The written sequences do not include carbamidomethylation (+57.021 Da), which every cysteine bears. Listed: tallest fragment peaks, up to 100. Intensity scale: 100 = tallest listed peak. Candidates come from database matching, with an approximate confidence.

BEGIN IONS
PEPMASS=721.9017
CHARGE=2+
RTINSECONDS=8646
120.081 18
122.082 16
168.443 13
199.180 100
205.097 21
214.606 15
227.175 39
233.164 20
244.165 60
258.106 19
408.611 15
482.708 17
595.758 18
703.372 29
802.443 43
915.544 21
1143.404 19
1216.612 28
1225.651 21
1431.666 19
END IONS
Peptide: LIEDGIVTGGMIPK
Certainty: very likely
Share of listed intensity explained: 58%
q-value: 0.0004
Organism: Physcomitrium patens
Stretches of unproven order: E3-G5, T8-I12, P13-K14
Marked peaks: 199.180: a2, 227.175: b2, 244.165: y2, 703.372: y7, 802.443: y8, 915.544: y9, 1216.612: y12

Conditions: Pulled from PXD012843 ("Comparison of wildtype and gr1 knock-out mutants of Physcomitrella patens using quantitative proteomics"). This sample is of Physcomitrium patens origin. Conditions of this sample: material: protonema; treatment: high light; time: 1 h; mixed genotypes: wild type background (plastid roGFP2 sensor line) and gr1 knockout. The enzyme used for digestion was trypsin. Fragmentation was carried out by HCD, with Q Exactive as the instrument.